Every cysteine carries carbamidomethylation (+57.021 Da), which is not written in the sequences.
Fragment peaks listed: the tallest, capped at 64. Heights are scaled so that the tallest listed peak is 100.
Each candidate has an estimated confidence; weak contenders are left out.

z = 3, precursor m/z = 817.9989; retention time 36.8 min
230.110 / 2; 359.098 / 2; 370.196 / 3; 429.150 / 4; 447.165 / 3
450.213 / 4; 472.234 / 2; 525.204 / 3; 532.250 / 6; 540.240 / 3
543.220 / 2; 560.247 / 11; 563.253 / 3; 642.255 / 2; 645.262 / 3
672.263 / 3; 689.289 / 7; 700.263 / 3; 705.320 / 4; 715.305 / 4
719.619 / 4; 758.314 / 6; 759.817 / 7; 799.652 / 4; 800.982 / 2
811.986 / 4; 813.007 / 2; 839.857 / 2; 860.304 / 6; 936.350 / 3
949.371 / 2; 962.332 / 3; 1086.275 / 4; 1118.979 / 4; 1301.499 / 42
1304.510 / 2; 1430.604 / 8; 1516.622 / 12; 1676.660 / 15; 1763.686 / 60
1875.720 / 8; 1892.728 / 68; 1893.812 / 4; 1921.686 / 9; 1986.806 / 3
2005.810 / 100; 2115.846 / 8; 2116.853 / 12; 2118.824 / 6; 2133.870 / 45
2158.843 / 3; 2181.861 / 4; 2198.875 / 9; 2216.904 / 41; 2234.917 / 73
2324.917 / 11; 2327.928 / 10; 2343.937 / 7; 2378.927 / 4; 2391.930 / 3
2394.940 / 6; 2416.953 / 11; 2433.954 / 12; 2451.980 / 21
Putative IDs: {"GCTQLESCSKPGWTCCYSDR": "99%"}
Mods: only the fixed ones
Chemical formula: C98H150N30O36S4
Calculated mass: 2450.9712 Da
Bonds covered: 13 of 19
Observed mass: 2450.975 Da
Interpreted peaks:
230.110 / 2 <internal TQ>; 359.098 / 2 <unassigned>; 370.196 / 3 <unassigned>; 429.150 / 4 <b_4-H2O>; 447.165 / 3 <b_4>
450.213 / 4 <unassigned>; 472.234 / 2 <internal TQLE>; 525.204 / 3 <unassigned>; 532.250 / 6 <a_5>; 540.240 / 3 <y_4>
543.220 / 2 <b_5-NH3>; 560.247 / 11 <b_5>; 563.253 / 3 <unassigned>; 642.255 / 2 <unassigned>; 645.262 / 3 <unassigned>
672.263 / 3 <b_6-NH3>; 689.289 / 7 <b_6>; 700.263 / 3 <y_5>; 705.320 / 4 <unassigned>; 715.305 / 4 <y_11^2>
719.619 / 4 <unassigned>; 758.314 / 6 <b_7-H2O>; 759.817 / 7 <unassigned>; 799.652 / 4 <unassigned>; 800.982 / 2 <unassigned>
811.986 / 4 <precursor-H2O^3>; 813.007 / 2 <unassigned>; 839.857 / 2 <unassigned>; 860.304 / 6 <y_6>; 936.350 / 3 <b_8>
949.371 / 2 <unassigned>; 962.332 / 3 <unassigned>; 1086.275 / 4 <unassigned>; 1118.979 / 4 <unassigned>; 1301.499 / 42 <y_10>
1304.510 / 2 <unassigned>; 1430.604 / 8 <unassigned>; 1516.622 / 12 <y_12>; 1676.660 / 15 <y_13>; 1763.686 / 60 <y_14>
1875.720 / 8 <unassigned>; 1892.728 / 68 <y_15>; 1893.812 / 4 <unassigned>; 1921.686 / 9 <unassigned>; 1986.806 / 3 <unassigned>
2005.810 / 100 <y_16>; 2115.846 / 8 <y_17-H2O>; 2116.853 / 12 <y_17-NH3>; 2118.824 / 6 <unassigned>; 2133.870 / 45 <y_17>
2158.843 / 3 <unassigned>; 2181.861 / 4 <unassigned>; 2198.875 / 9 <unassigned>; 2216.904 / 41 <y_18-H2O>; 2234.917 / 73 <y_18>
2324.917 / 11 <unassigned>; 2327.928 / 10 <unassigned>; 2343.937 / 7 <unassigned>; 2378.927 / 4 <unassigned>; 2391.930 / 3 <unassigned>
2394.940 / 6 <y_19>; 2416.953 / 11 <unassigned>; 2433.954 / 12 <unassigned>; 2451.980 / 21 <precursor>

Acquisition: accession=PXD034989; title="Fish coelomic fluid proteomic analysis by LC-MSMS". Protease for the digest: trypsin. What were the spectra measured on? timsTOF Pro.